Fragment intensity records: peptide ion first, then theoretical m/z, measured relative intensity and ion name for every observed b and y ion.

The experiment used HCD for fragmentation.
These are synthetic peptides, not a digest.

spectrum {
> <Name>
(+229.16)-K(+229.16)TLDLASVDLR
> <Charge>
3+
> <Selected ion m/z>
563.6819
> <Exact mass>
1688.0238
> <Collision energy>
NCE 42
MZ | Abund | label
175.119 | 27 | y1
288.203 | 100 | y2
294.218 | 3 | b1^2+
344.742 | 6 | b2^2+
401.284 | 4 | b3^2+
403.230 | 1 | y3
458.797 | 74 | b4^2+
515.339 | 14 | b5^2+
550.858 | 14 | b6^2+
587.428 | 2 | b1
589.330 | 2 | y5
594.374 | 8 | b7^2+
660.367 | 3 | y6
688.476 | 1 | b2
701.421 | 6 | b9^2+
773.452 | 8 | y7
888.479 | 2 | y8
916.587 | 4 | b4
1102.610 | 1 | y10
}

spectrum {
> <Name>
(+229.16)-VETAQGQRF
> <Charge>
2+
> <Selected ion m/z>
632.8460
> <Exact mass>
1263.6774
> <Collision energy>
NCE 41
MZ | Abund | label
166.086 | 15 | y1
322.187 | 5 | y2
329.239 | 23 | b1
458.281 | 25 | b2
507.267 | 5 | y4
550.307 | 13 | b8^2+
559.329 | 100 | b3
630.366 | 33 | b4
635.326 | 6 | y5
758.425 | 21 | b5
807.411 | 21 | y7
815.446 | 20 | b6
936.453 | 17 | y8
943.505 | 11 | b7
}

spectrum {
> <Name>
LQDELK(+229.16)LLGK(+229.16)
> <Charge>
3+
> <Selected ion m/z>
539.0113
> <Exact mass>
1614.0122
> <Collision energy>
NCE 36
MZ | Abund | label
242.150 | 23 | b2
357.177 | 9 | b3
376.276 | 18 | y1
433.297 | 100 | y2
478.784 | 4 | b6^2+
486.219 | 4 | b4
508.865 | 34 | y5^2+
535.326 | 2 | b7^2+
546.381 | 51 | y3
565.407 | 24 | y6^2+
629.929 | 27 | y7^2+
659.465 | 32 | y4
687.442 | 95 | y8^2+
751.471 | 10 | y9^2+
956.561 | 4 | b6
1069.646 | 1 | b7
}

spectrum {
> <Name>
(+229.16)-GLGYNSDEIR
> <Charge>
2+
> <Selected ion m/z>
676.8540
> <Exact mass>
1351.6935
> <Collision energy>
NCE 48
MZ | Abund | label
175.119 | 100 | y1
287.192 | 48 | b1
288.203 | 72 | y2
400.276 | 18 | b2
417.246 | 24 | y3
457.297 | 41 | b3
532.273 | 2 | y4
619.305 | 2 | y5
620.361 | 15 | b4
733.348 | 1 | y6
734.403 | 9 | b5
821.435 | 2 | b6
936.462 | 10 | b7
953.432 | 2 | y8
}

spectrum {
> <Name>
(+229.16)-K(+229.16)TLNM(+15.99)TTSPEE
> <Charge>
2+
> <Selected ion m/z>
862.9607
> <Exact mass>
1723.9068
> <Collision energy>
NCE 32
MZ | Abund | label
277.103 | 7 | y2
374.156 | 100 | y3
461.188 | 23 | y4
531.823 | 13 | b5^2+
562.235 | 1 | y5
582.347 | 23 | b6^2+
587.428 | 13 | b1
632.870 | 41 | b7^2+
676.386 | 58 | b8^2+
688.476 | 6 | b2
789.434 | 21 | b10^2+
801.560 | 7 | b3
915.603 | 12 | b4
1062.638 | 5 | b5
1163.686 | 6 | b6
1264.734 | 10 | b7
1351.766 | 13 | b8
}

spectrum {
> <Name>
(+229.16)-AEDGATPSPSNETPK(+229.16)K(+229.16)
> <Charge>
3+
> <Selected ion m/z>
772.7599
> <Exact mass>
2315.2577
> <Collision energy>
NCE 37
MZ | Abund | label
301.207 | 26 | b1
376.276 | 32 | y1
415.797 | 55 | y3^2+
430.250 | 28 | b2
466.321 | 45 | y4^2+
530.842 | 10 | y5^2+
545.277 | 100 | b3
587.863 | 13 | y6^2+
602.298 | 25 | b4
631.379 | 4 | y7^2+
673.335 | 61 | b5
679.906 | 68 | y8^2+
723.422 | 9 | y9^2+
733.534 | 7 | y2
771.948 | 57 | y10^2+
774.383 | 92 | b6
822.472 | 12 | y11^2+
830.586 | 74 | y3
857.991 | 2 | y12^2+
871.436 | 2 | b7
886.501 | 18 | y13^2+
931.634 | 19 | y4
944.015 | 4 | y14^2+
958.468 | 35 | b8
971.002 | 4 | b15^2+
1008.536 | 3 | y15^2+
1060.677 | 6 | y5
1142.553 | 3 | b10
1174.720 | 5 | y6
1256.596 | 3 | b11
1261.752 | 7 | y7
1358.804 | 12 | y8
1445.836 | 4 | y9
1486.686 | 4 | b13
1542.889 | 9 | y10
}